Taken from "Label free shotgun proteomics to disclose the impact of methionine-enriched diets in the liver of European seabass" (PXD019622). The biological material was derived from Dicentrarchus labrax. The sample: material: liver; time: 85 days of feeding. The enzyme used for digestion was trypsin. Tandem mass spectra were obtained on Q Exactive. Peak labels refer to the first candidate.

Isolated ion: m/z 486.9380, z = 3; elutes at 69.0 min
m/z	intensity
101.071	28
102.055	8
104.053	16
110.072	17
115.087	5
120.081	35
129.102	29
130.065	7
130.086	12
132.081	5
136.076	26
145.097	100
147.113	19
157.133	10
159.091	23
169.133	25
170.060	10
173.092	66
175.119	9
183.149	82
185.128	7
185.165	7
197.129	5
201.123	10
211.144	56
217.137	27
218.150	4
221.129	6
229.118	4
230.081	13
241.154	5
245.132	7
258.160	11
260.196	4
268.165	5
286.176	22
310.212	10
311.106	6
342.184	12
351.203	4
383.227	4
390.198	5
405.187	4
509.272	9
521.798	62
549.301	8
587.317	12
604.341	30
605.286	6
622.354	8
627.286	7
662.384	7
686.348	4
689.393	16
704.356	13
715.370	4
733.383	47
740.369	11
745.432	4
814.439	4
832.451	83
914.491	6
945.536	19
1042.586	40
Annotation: 147.113 (y_1 +K), 604.341 (y_5), 733.383 (y_6 +E), 832.451 (y_7 +V), 945.536 (y_8 +I), 1042.586 (y_9 +P), 521.798 (y_9^2+), 587.317 (y_10^2+ +M), 173.092 (b_2 +TA), 286.176 (b_3 +L), 129.102 (y_1-H2O), 130.086 (y_1-NH3), 715.370 (y_6-H2O), 814.439 (y_7-H2O), 268.165 (b_3-H2O), 145.097 (a_2), 157.133 (int AL-CO), 183.149 (int PI-CO), 185.128 (int AL), 201.123 (int VE-CO), 211.144 (int PI), 217.137 (int LM-CO), 229.118 (int VE), 245.132 (int LM), 310.212 (int PIV), 342.184 (int LMP), 102.055 (Imm-E), 104.053 (Imm-M)
Match: TALMPIVESVRDK (0.99)
Mods: none; Elemental formula: C63H111N17O20S; Precursor mass error: +0.7 ppm; Intensity explained: 69%; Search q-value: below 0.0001; Organism: Dicentrarchus labrax